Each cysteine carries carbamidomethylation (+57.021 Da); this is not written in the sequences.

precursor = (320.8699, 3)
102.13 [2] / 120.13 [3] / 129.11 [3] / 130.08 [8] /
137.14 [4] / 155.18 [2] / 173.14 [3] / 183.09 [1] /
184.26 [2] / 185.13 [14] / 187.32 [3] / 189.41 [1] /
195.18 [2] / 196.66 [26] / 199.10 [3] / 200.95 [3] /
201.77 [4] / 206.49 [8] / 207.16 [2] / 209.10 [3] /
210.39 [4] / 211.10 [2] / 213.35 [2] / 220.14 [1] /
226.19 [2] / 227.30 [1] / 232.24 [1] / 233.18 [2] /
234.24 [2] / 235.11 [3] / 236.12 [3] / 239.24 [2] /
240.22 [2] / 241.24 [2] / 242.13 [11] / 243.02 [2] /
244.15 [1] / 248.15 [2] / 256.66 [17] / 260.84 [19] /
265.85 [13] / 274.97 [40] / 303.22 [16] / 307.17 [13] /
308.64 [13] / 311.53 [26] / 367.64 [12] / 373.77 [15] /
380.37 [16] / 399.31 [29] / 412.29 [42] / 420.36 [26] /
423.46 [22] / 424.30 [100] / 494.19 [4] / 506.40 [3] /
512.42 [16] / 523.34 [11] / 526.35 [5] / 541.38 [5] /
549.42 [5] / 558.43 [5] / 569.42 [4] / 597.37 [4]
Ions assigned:
mz,ion
412.29,y3
274.97,b5(2+)
420.36,b4
185.13,y1
307.17,b3
523.34,y4-H2O
541.38,y4
549.42,b5
236.12,b2
Possible identities:
#1 K[+8.0142]VAIENLR[+10.0083]: 95%
PTMs: a heavy SILAC label on K1 and a heavy SILAC label on R8; Molecular formula: C29[13C]12H75N7[15N]6O12; Mass error: -0.4 ppm; Explained intensity: 26%; Bond coverage: 5 of 7; Source protein: ATP-dependent 6-phosphofructokinase (pfkA, A6QHN3); Measured neutral mass: 959.588 Da; Stretches of unproven order: K1-V2, N6-L7

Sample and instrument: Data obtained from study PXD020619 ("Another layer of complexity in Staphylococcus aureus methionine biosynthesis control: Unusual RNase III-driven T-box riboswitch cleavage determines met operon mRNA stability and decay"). The analysed material came from Staphylococcus aureus subsp. aureus str. Newman. Sample conditions: strain: Newman; material: cells; medium: chemically defined medium without methionine; treatment: methionine addition after methionine deprivation; dose: 10 mM methionine. Proteins were subjected to digestion with trypsin. Fragment m/z values are accurate only to about 0.5.